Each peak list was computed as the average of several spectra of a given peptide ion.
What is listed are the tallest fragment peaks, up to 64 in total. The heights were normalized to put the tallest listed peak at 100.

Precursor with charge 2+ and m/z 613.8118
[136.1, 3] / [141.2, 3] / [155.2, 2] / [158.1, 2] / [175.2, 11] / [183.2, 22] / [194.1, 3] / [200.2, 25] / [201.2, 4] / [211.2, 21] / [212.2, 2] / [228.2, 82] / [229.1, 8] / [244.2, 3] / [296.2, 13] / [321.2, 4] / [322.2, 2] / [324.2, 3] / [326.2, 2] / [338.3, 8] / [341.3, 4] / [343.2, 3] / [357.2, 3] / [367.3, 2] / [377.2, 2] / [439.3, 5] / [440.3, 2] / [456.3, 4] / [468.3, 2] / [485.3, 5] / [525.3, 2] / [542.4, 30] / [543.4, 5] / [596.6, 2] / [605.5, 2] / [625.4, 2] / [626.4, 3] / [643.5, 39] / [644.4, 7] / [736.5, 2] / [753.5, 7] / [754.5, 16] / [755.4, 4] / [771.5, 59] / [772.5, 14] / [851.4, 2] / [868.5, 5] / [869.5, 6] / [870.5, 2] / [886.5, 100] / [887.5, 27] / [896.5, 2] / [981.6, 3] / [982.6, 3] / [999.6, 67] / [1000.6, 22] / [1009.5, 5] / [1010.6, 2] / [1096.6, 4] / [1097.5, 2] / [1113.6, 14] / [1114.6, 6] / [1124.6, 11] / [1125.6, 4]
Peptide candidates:
* LNIDQTGFYR (0.99)
Formula: C55H83N15O17 | Monoisotopic mass: 1225.6091 Da | Residues whose order the peaks leave open: none
Labelled peaks:
Y immonium	136.1
y1	175.2
a2	200.2
b2-NH3	211.2
b2	228.2
y2-NH3	321.2
b3-NH3	324.2
y2	338.3
b3	341.3
b4-NH3	439.3
b4-NH3 isotope	440.3
b4	456.3
y3-NH3	468.3
y3	485.3
y4-NH3	525.3
y4	542.4
y4 isotope	543.4
y5-H2O	625.4
y5-NH3	626.4
y5	643.5
y5 isotope	644.4
y6-H2O	753.5
y6-NH3	754.5
y6-NH3 isotope	755.4
y6	771.5
y6 isotope	772.5
y7-H2O	868.5
y7-NH3	869.5
y7-NH3 isotope	870.5
y7	886.5
y7 isotope	887.5
y8-H2O	981.6
y8	999.6
y8 isotope	1000.6
y9-NH3	1096.6
y9-NH3 isotope	1097.5
y9	1113.6
y9 isotope	1114.6

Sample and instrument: The sample was sourced from Zea mays. Fragmentation was done with HCD. MS2 resolution: low (0.5 m/z tolerance).